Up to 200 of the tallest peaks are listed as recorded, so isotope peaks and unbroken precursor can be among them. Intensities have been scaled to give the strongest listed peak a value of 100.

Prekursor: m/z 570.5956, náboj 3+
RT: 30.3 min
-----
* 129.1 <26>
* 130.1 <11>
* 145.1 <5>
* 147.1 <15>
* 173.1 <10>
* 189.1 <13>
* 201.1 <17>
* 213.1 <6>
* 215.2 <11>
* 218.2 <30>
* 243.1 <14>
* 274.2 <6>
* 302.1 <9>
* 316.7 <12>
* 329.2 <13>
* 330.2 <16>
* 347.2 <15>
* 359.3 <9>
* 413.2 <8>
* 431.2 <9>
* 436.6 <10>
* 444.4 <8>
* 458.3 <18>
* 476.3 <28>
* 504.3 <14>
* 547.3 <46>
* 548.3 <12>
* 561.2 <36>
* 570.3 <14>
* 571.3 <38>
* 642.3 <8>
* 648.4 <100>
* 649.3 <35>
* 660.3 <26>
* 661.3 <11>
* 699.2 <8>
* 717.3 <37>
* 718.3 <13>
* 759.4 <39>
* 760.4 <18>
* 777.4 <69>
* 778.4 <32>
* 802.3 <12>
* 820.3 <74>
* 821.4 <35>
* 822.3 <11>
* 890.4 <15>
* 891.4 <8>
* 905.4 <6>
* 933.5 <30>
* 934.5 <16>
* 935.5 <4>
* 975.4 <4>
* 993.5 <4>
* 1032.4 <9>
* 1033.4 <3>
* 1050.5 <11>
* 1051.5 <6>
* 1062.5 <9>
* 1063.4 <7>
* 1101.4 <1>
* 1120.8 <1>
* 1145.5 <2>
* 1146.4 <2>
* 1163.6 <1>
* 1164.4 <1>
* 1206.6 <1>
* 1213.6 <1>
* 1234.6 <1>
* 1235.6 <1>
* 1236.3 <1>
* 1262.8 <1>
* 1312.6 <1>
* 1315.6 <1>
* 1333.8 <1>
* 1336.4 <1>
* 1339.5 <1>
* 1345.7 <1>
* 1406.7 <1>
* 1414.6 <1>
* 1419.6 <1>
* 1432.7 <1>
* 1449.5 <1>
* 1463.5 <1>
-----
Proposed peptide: KMEDGVGCLETAEEAK
Certainty: 0.99
PTMs: none
Monoisotopic mass: 1708.7648 Da
Precursor error: +0.1 ppm
Matched intensity: 81%
Backbone bonds with an ion: 12 of 15
Organism: Mus musculus
Observed mass: 1708.765 Da
Order taken from the database: K1-D4
Ion assignments: 648.4 y6+, 820.3 b8+, 777.4 y7+, 547.3 y5+, 759.4 y7-H2O+, 717.3 b7+, 561.2 b5+, 821.4 b8+ isotope, 649.3 y6+ isotope, 778.4 y7+ isotope, 218.2 y2+, 933.5 b9+, 476.3 y4+, 660.3 b6+, 129.1 y1-H2O+, 458.3 y4-H2O+ or b9-H2O++, 201.1 y2-NH3+, 934.5 b9+ isotope, 330.2 y3-NH3+, 890.4 y8+, 147.1 y1+, 347.2 y3+, 243.1 b2-NH3+, 504.3 b4+, 329.2 y3-H2O+, 718.3 b7+ isotope, 802.3 b8-H2O+, 548.3 y5+ isotope, 1050.5 y10+, 1062.5 b10+, 359.3 b7++, 1032.4 y10-H2O+, 891.4 y8+ isotope, 642.3 b6-H2O+, 1063.4 b10+ isotope, 1051.5 y10+ isotope, 274.2 y5++, 905.4 a9+, 993.5 y9+, 975.4 y9-H2O+, 1145.5 b11-H2O+, 1146.4 b11-H2O+ isotope, 1163.6 b11+, 1164.4 b11+ isotope, 1206.6 y12+, 1234.6 b12+, 1235.6 b12+ isotope

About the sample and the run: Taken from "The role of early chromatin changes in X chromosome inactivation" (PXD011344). The sample originates from Mus musculus. Recorded for this sample: strain: TX1072 female embryonic stem cell line or derived clone; material: embryonic stem cell nuclear extract; extract: anti-FLAG immunoprecipitation, on-bead digest. Proteolytic enzyme: trypsin. Mass spectrometer Orbitrap Fusion, fragmentation HCD. The fragment scans are low resolution (about ±0.5 m/z).